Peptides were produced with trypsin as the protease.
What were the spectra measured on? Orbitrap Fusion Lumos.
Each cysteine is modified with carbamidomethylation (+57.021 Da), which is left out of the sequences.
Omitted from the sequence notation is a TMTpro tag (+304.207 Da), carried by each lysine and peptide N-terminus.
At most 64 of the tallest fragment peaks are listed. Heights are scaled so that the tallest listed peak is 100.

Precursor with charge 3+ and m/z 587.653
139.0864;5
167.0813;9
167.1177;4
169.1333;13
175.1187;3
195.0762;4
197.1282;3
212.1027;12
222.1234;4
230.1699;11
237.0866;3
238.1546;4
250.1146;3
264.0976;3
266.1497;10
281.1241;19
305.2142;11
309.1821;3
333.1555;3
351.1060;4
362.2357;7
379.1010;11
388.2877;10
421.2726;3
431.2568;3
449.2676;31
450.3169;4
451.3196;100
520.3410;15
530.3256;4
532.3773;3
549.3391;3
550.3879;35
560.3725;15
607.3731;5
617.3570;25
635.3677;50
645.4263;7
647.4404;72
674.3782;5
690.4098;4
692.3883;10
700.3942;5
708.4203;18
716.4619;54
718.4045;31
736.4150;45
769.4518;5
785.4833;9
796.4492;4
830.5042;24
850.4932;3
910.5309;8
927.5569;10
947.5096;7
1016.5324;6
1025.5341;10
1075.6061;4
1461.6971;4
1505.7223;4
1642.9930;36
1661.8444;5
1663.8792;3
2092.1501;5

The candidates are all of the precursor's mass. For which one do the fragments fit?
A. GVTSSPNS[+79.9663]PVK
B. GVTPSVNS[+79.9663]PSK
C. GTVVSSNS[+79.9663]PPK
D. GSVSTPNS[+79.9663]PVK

Select D (GSVSTPNS[+79.9663]PVK). Matched fragment ions of the b and y series: 7 for A, 2 for B, 3 for C and 9 for D.

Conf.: 99%
Identified fragments:
| m/z | ion |
|---|---|
| 451.3196 | y1+ +K |
| 550.3879 | y2+ +V |
| 647.4404 | y3+ +P |
| 1025.5341 | y6+ +PNS[+79.9663] |
| 362.2357 | b1+ +G |
| 449.2676 | b2+ +S |
| 635.3677 | b4+ +VS |
| 736.4150 | b5+ +T |
| 947.5096 | b7+ +PN |
| 532.3773 | y2-H2O+ |
| 716.4619 | y4-H3PO4+ |
| 830.5042 | y5-H3PO4+ |
| 927.5569 | y6-H3PO4+ |
| 431.2568 | b2-H2O+ |
| 530.3256 | b3-H2O+ |
| 617.3570 | b4-H2O+ |
| 718.4045 | b5-H2O+ |
| 1016.5324 | b8-H3PO4+ |
| 421.2726 | a2+ |
| 520.3410 | a3+ |
| 607.3731 | a4+ |
| 708.4203 | a5+ |
| 169.1333 | internal PV-CO |
| 197.1282 | internal PV |
| 212.1027 | internal PN |
| 379.1010 | internal PNS[+79.9663] |
| 305.2142 | intact tag |